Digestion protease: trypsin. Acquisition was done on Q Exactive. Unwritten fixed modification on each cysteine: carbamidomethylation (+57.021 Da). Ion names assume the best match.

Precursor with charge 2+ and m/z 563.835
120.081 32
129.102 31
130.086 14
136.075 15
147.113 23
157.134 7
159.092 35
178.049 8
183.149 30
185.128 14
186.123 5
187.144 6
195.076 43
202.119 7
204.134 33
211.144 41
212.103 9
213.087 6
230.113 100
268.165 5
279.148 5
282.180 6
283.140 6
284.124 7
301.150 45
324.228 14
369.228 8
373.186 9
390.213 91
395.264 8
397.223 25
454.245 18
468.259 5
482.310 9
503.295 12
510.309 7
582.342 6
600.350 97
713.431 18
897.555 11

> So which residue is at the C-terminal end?
Lysine, K.

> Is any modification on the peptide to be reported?
No, there is none to report.

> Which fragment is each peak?
147.113 y1, 204.134 y2, 390.213 y3, 503.295 y4, 600.350 y5, 713.431 y6, 897.555 y8, 230.113 b2, 301.150 b3, 129.102 y1-H2O, 130.086 y1-NH3, 186.123 y2-H2O, 373.186 y3-NH3, 212.103 b2-H2O, 213.087 b2-NH3, 283.140 b3-H2O, 284.124 b3-NH3, 202.119 a2, 157.134 int(AI-CO), 183.149 int(LP-CO), 185.128 int(AI), 211.144 int(LP), 324.228 int(ILP), 395.264 int(AILP), 397.223 int(PLW), 454.245 int(PLWG), 510.309 int(LPLW), 159.092 imm(W)

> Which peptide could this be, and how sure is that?
TQAILPLWGK (99%)